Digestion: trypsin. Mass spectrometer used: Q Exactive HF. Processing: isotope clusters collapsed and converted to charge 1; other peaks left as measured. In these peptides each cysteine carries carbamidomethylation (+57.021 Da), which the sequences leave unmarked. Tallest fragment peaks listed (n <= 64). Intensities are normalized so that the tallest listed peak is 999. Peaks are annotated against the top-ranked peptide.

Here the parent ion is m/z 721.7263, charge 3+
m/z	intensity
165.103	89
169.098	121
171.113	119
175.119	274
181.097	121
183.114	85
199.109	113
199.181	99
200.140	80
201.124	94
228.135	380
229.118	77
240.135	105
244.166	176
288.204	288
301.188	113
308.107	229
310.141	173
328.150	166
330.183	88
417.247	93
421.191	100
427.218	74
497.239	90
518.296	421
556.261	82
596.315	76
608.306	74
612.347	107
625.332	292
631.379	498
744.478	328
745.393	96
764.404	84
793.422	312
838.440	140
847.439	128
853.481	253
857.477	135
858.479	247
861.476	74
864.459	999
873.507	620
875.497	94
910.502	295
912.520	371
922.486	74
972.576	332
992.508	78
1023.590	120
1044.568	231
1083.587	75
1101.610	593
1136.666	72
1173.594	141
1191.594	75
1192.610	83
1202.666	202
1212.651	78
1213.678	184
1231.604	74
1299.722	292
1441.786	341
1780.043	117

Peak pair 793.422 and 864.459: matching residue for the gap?
Gap of 71.037 observed, consistent with residue mass 71.037 for alanine (A).

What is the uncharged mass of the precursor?
Neutral mass = 3 × (m/z − 1.00728) = 2162.157 Da.

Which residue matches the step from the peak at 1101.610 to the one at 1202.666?
The spacing of 101.056 matches threonine (T), whose residue mass is 101.048.

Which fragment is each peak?
y1	175.119
y2	288.204
y3	417.247
y4	518.296
y5	631.379
y7	873.507
y8	972.576
y9	1101.610
y10	1202.666
y11	1299.722
y13	1441.786
b6	625.332
b8	793.422
b9	864.459
b12	1191.594
b6-NH3	608.306
b9-NH3	847.439
b12-H2O	1173.594
AP internal	169.098
PT-CO internal	171.113
PT-H2O internal	181.097
PT internal	199.109
EV-CO internal	201.124
EV internal	229.118
APA internal	240.135
PTE-H2O internal	310.141
PTE internal	328.150
PTEV internal	427.218
PVDNA internal	497.239
PTEVE internal	556.261

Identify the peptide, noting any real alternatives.
  KPVDNAPAAPTEVELLTEIR, secure, 99%

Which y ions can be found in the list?
y1, y2, y3, y4, y5, y7, y8, y9, y10, y11 and y13.

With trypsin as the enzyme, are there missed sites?
None.